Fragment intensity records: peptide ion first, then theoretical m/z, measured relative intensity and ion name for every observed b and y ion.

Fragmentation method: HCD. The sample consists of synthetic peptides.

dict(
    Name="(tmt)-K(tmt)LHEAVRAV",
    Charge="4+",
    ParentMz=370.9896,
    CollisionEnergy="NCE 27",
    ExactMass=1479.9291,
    data={118.086: (20, "y1+"), 189.123: (20, "y2+"), 222.650: (10, "y4++"), 258.169: (10, "y5++"), 279.862: (180, "b3+++"), 294.218: (130, "b1++"), 322.876: (280, "b4+++"), 345.224: (180, "y3+"), 346.555: (120, "b5+++"), 350.760: (750, "b2++"), 391.219: (30, "y7++"), 419.289: (1000, "b3++"), 431.612: (10, "b7+++"), 444.293: (300, "y4+"), 483.810: (110, "b4++"), 515.330: (510, "y5+"), 519.329: (50, "b5++"), 587.428: (10, "b1+"), 644.373: (260, "y6+"), 700.512: (20, "b2+")}
)

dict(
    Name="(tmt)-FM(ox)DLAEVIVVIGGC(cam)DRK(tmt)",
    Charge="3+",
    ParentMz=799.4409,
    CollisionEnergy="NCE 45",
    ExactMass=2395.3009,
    data={266.692: (309, "y2++"), 376.276: (1000, "y1+"), 377.239: (418, "b1+"), 517.784: (91, "y7++"), 524.274: (73, "b2+"), 532.377: (655, "y2+"), 567.319: (127, "y8++"), 616.853: (91, "y9++"), 639.301: (618, "b3+"), 647.404: (73, "y3+"), 673.395: (73, "y10++"), 752.385: (364, "b4+"), 823.422: (364, "b5+"), 864.456: (127, "y5+"), 921.477: (727, "y6+"), 952.465: (945, "b6+"), 1034.561: (727, "y7+"), 1051.533: (309, "b7+"), 1133.630: (709, "y8+"), 1232.698: (527, "y9+"), 1345.782: (327, "y10+"), 1444.851: (109, "y11+"), 1644.930: (91, "y13+")}
)

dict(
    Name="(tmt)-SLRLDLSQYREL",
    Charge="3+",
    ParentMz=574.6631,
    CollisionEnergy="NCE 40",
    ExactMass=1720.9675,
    data={132.102: (70, "y1+"), 293.697: (210, "b3++"), 317.202: (110, "b1+"), 407.753: (1000, "b5++"), 417.246: (60, "y3+"), 430.286: (120, "b2+"), 464.295: (80, "b6++"), 507.811: (150, "b7++"), 512.259: (70, "y8++"), 571.840: (430, "b8++"), 580.309: (110, "y4+"), 653.372: (170, "b9++"), 703.394: (60, "y11++"), 708.367: (120, "y5+"), 795.400: (440, "y6+"), 908.484: (320, "y7+"), 1023.511: (110, "y8+"), 1136.595: (50, "y9+"), 1142.673: (30, "b8+")}
)

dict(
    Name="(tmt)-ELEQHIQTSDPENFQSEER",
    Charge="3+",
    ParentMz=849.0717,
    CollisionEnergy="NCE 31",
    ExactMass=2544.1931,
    data={175.119: (60, "y1+"), 304.162: (80, "y2+"), 359.213: (40, "b1+"), 433.732: (1000, "b5++"), 472.297: (50, "b2+"), 490.274: (250, "b6++"), 520.236: (60, "y4+"), 554.303: (340, "b7++"), 568.254: (70, "y9++"), 601.339: (220, "b3+"), 604.827: (70, "b8++"), 648.295: (50, "y5+"), 705.857: (330, "b10++"), 729.398: (740, "b4+"), 795.363: (60, "y6+"), 818.904: (20, "b12++"), 866.457: (290, "b5+"), 875.926: (30, "b13++"), 908.908: (20, "y15++"), 909.406: (110, "y7+"), 949.460: (10, "b14++"), 979.541: (90, "b6+"), 1038.449: (40, "y8+"), 1107.600: (10, "b7+"), 1135.501: (730, "y9+"), 1250.528: (70, "y10+"), 1337.560: (100, "y11+"), 1410.706: (30, "b10+"), 1438.608: (140, "y12+"), 1566.667: (110, "y13+"), 1679.751: (30, "y14+")}
)

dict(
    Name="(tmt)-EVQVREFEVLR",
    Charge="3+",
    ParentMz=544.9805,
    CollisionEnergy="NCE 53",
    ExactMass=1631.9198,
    data={175.119: (980, "y1+"), 288.203: (110, "y2+"), 359.213: (1000, "b1+"), 387.271: (170, "y3+"), 421.258: (140, "b5++"), 458.281: (530, "b2+"), 485.780: (90, "b6++"), 516.314: (70, "y4+"), 559.314: (40, "b7++"), 586.340: (360, "b3+"), 623.835: (50, "b8++"), 663.382: (80, "y5+"), 685.408: (70, "b4+"), 792.425: (50, "y6+")}
)

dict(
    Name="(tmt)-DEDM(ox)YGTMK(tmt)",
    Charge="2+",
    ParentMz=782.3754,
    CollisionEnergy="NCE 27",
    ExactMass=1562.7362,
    data={345.197: (250, "b1+"), 376.276: (250, "y1+"), 474.240: (170, "b2+"), 507.316: (80, "y2+"), 589.267: (1000, "b3+"), 608.364: (50, "y3+"), 665.385: (120, "y4+"), 736.302: (30, "b4+"), 828.449: (100, "y5+"), 899.365: (70, "b5+"), 956.387: (40, "b6+"), 975.484: (460, "y6+"), 1057.435: (40, "b7+"), 1090.511: (90, "y7+"), 1188.475: (90, "b8+"), 1219.554: (100, "y8+")}
)

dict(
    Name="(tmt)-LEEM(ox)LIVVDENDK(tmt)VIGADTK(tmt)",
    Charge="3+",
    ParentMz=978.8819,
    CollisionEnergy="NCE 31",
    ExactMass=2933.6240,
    data={343.254: (200, "b1+"), 376.276: (133, "y1+"), 472.297: (200, "b2+"), 477.323: (800, "y2+"), 592.350: (67, "y3+"), 601.339: (200, "b3+"), 645.413: (1000, "y8++"), 663.387: (67, "y4+"), 702.927: (67, "y9++"), 720.409: (400, "y5+"), 748.375: (67, "b4+"), 759.948: (200, "y10++"), 824.470: (600, "y11++"), 833.493: (333, "y6+"), 861.459: (133, "b5+"), 881.983: (133, "y12++"), 931.517: (200, "y13++"), 932.561: (200, "y7+"), 974.543: (267, "b6+"), 981.051: (267, "y14++"), 1002.042: (133, "b13++"), 1037.593: (200, "y15++"), 1051.576: (200, "b14++"), 1073.611: (133, "b7+"), 1094.135: (133, "y16++"), 1108.118: (200, "b15++"), 1172.680: (133, "b8+"), 1229.661: (400, "b18++"), 1287.707: (133, "b9+"), 1645.819: (133, "b12+")}
)

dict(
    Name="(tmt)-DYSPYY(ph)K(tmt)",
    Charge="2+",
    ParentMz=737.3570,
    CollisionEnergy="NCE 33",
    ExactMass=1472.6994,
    data={345.197: (960, "b1+"), 376.276: (260, "y1+"), 440.214: (90, "y4++"), 483.730: (20, "y5++"), 508.260: (630, "b2+"), 595.292: (1000, "b3+"), 619.305: (150, "y2+"), 692.345: (30, "b4+"), 782.369: (70, "y3+"), 855.409: (90, "b5+"), 879.422: (860, "y4+"), 966.453: (320, "y5+"), 1098.438: (80, "b6+"), 1129.517: (240, "y6+")}
)

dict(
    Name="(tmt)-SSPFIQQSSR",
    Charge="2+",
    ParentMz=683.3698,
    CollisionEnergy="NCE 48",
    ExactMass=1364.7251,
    data={175.119: (586, "y1+"), 262.151: (222, "y2+"), 317.202: (626, "b1+"), 349.183: (172, "y3+"), 404.234: (959, "b2+"), 477.242: (81, "y4+"), 501.287: (61, "b3+"), 605.300: (101, "y5+"), 648.355: (1000, "b4+"), 718.384: (91, "y6+"), 761.440: (172, "b5+"), 865.453: (40, "y7+"), 889.498: (61, "b6+"), 962.505: (121, "y8+"), 1049.537: (40, "y9+")}
)